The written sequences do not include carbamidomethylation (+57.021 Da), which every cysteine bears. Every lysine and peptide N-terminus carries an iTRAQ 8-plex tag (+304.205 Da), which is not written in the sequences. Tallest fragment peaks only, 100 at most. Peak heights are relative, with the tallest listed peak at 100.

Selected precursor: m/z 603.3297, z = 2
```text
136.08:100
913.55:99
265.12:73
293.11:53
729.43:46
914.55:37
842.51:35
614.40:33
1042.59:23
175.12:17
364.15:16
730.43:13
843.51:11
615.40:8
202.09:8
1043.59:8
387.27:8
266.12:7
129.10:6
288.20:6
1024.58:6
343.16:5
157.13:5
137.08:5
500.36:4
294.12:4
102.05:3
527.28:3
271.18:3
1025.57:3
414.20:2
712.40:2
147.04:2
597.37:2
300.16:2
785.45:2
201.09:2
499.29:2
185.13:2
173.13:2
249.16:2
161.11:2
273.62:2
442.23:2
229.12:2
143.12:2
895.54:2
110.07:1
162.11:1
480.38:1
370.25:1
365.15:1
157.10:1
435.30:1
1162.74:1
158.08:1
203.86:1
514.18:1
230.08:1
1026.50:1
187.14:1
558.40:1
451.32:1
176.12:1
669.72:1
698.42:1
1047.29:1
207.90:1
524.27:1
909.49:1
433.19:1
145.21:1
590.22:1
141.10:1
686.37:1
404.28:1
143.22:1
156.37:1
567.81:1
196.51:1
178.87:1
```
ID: not identified
Observed mass: 1204.645 Da

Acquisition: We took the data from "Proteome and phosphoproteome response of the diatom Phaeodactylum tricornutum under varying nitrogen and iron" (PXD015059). Organism of origin: Phaeodactylum tricornutum. Mass spectrometer used: LTQ Orbitrap Velos. Low-resolution MS/MS; allow 0.5 m/z on fragment masses.